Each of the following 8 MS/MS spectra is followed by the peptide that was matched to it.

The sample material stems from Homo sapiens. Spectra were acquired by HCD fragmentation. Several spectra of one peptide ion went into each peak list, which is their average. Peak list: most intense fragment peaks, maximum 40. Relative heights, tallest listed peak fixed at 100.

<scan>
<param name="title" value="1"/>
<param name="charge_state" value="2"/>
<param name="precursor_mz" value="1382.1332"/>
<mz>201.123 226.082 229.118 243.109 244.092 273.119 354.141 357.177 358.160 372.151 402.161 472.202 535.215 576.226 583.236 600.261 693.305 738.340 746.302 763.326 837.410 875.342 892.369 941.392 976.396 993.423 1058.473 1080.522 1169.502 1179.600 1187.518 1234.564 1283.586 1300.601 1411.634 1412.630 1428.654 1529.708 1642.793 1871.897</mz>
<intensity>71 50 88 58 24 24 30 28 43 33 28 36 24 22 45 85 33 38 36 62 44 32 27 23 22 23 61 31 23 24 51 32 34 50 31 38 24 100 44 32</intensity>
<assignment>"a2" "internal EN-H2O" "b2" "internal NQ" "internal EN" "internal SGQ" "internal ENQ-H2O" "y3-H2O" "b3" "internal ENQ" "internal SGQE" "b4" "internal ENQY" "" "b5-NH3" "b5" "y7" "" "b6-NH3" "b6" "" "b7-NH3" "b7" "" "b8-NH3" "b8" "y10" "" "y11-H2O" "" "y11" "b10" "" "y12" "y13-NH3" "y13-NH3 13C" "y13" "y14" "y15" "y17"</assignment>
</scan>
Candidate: DIENQYETQITQIEHEVSSSGQEV
Estimated confidence: 0.99
Molecular formula: C115H179N31O48 | Theoretical neutral mass: 2762.2519 Da | Share of listed intensity explained: 86% | Backbone bonds with an ion: 14 of 23

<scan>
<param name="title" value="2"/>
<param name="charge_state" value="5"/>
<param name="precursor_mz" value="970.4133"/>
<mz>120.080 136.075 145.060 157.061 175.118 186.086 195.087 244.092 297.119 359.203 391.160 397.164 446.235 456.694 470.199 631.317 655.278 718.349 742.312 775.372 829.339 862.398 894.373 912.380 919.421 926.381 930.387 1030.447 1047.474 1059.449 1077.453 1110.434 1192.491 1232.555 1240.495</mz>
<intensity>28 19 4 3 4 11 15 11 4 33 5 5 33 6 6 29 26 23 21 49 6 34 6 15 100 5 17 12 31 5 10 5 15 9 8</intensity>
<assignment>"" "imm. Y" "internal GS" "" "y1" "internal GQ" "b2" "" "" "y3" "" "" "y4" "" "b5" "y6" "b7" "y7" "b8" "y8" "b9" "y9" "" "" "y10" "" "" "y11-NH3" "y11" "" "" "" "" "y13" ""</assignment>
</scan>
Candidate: HGSTSGQSSSC[Carbamidomethyl]GQHGATSGQSSSHGQHGSGSSQSSRYGQQGSGSGQSPSR
Estimated confidence: 0.90
Molecular formula: C184H287N73O81S | Theoretical neutral mass: 4847.0303 Da | Share of listed intensity explained: 76% | Backbone bonds with an ion: 15 of 49

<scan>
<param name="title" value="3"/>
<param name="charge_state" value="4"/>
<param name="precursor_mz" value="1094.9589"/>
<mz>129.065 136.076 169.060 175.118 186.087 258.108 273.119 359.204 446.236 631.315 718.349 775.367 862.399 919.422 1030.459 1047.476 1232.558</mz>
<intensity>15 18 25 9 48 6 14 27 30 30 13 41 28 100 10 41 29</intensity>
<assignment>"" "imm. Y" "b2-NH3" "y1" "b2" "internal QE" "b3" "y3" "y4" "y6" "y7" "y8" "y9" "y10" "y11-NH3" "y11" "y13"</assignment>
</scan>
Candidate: GQSSTFDQEGSSTGQSSSHGQHGSGSSQSSSYGQQGSGSGQSPSR
Estimated confidence: 0.90
Molecular formula: C169H258N60O78 | Theoretical neutral mass: 4375.8066 Da | Share of listed intensity explained: 97% | Backbone bonds with an ion: 12 of 44

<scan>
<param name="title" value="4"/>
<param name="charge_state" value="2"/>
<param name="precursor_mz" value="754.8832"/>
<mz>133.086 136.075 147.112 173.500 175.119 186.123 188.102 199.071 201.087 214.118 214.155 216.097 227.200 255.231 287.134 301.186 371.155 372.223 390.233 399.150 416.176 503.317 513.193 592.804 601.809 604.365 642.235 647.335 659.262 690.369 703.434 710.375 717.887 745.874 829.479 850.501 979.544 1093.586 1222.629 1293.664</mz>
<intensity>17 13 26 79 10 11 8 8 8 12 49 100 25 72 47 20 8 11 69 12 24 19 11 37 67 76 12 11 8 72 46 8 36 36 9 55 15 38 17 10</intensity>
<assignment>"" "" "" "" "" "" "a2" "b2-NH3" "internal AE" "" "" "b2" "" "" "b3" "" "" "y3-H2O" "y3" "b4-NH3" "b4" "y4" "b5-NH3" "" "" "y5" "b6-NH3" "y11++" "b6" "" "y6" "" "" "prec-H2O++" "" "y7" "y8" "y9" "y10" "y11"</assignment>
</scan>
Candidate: TNAENEFVTIKKD
Estimated confidence: 0.99
Molecular formula: C65H105N17O24 | Theoretical neutral mass: 1507.7518 Da | Share of listed intensity explained: 53% | Backbone bonds with an ion: 9 of 12

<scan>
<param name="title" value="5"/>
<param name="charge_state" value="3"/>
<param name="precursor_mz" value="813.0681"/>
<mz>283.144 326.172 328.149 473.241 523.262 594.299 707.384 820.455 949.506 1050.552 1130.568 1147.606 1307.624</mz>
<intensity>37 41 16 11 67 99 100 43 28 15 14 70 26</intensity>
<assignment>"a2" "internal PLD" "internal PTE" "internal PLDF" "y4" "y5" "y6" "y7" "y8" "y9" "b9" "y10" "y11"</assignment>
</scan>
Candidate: FYPLDFTFVC[Carbamidomethyl]PTEIIAFSNR
Estimated confidence: 0.90
Molecular formula: C116H165N25O31S | Theoretical neutral mass: 2436.1824 Da | Share of listed intensity explained: 100% | Backbone bonds with an ion: 8 of 19

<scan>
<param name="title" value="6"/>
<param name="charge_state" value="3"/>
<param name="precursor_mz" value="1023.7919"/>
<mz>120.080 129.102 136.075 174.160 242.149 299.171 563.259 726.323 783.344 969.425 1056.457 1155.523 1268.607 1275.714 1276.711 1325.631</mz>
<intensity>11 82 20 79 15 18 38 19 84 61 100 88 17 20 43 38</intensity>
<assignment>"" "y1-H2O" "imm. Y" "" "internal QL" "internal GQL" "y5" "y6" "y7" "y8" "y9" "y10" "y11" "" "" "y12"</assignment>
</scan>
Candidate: SC[Carbamidomethyl]QGDSGGPVVC[Carbamidomethyl]NGQLQGIVSWGYGC[Carbamidomethyl]AQK
Estimated confidence: 0.90
Molecular formula: C127H197N39O44S3 | Theoretical neutral mass: 3068.3539 Da | Share of listed intensity explained: 79% | Backbone bonds with an ion: 8 of 28

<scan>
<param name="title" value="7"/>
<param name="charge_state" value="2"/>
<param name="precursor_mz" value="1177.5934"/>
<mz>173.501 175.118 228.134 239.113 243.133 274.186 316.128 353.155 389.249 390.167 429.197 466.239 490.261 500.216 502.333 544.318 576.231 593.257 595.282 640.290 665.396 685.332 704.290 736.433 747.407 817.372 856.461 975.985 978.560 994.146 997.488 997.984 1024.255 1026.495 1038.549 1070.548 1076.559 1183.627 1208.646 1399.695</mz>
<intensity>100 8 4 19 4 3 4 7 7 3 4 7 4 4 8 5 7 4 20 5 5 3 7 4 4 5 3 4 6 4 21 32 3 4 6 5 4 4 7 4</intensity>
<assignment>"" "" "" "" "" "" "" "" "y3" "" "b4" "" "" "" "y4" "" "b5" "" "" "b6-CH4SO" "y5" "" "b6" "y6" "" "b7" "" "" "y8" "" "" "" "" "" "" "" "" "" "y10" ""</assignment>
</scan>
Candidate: ADLEM[Oxidation]QIESLTEELAYLKKN
Estimated confidence: 0.99
Molecular formula: C102H168N24O37S | Theoretical neutral mass: 2353.1723 Da | Share of listed intensity explained: 18% | Backbone bonds with an ion: 10 of 19

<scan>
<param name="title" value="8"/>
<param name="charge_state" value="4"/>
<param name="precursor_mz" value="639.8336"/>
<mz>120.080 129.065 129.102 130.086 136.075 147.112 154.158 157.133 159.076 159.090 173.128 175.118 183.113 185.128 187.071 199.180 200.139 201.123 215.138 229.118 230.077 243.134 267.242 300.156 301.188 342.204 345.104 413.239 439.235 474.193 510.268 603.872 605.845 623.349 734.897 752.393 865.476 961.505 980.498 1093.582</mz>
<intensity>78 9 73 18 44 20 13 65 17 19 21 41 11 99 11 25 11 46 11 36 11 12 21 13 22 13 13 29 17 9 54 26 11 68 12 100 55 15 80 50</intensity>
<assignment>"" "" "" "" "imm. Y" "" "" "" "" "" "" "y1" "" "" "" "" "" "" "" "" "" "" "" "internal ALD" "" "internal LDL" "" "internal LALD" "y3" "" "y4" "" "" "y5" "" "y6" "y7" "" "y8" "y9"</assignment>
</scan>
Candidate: RDYQELMNTKLALDLEIATYR
Estimated confidence: 0.90
Molecular formula: C112H182N30O36S | Theoretical neutral mass: 2555.3054 Da | Share of listed intensity explained: 44% | Backbone bonds with an ion: 8 of 20